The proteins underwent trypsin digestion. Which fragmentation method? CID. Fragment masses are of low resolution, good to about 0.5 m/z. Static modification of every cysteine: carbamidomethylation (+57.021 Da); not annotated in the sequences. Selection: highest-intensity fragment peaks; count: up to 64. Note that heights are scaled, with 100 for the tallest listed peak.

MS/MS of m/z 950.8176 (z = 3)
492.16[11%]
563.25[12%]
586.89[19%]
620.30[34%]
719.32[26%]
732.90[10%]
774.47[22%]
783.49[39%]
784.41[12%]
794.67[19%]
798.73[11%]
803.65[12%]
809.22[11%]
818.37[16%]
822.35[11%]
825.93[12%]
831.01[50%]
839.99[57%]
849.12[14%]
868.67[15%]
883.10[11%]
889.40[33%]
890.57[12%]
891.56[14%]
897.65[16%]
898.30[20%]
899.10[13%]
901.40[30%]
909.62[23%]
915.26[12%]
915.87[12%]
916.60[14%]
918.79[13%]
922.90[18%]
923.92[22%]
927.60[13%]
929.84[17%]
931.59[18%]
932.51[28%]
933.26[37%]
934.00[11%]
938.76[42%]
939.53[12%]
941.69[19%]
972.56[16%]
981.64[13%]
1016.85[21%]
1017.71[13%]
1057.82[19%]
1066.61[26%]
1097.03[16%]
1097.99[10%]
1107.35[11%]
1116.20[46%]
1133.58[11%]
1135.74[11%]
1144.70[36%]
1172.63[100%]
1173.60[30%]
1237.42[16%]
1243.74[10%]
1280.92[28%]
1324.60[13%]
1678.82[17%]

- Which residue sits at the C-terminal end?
  K, lysine.

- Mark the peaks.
  563.25 [y6]; 586.89 [y13++]; 620.30 [y7]; 719.32 [y8]; 774.47 [b17-H2O++]; 783.49 [b17++]; 818.37 [y9]; 831.01 [b18-H2O++]; 839.99 [b18++]; 889.40 [y10]; 890.57 [y10 13C]; 927.60 [y19-H2O++]; 972.56 [b21-H2O++]; 981.64 [b21++]; 1057.82 [y23++ or b23-H2O++]; 1066.61 [b13 or b23++]; 1107.35 [b24-H2O++]; 1116.20 [b24++]; 1135.74 [b25-H2O++]; 1144.70 [b25++]; 1172.63 [y13]; 1173.60 [y13 13C]; 1237.42 [b27++]; 1280.92 [b28++]; 1324.60 [b29++]; 1678.82 [b18]

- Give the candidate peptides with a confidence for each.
  TVLGDHGGGAGGSLWEALPSVAVVGGQSSGK [99%]

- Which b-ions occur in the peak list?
  b17, b18, b21, b24, b25, b27, b28 and b29.

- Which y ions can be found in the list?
  y6, y7, y8, y9, y10 and y13.

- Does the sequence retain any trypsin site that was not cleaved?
  Count: 0.

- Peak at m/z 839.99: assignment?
  The ion observed at m/z 839.99 is b18++. It represents the first 18 residues (TVLGDHGGGAGGSLWEAL), charge 2+.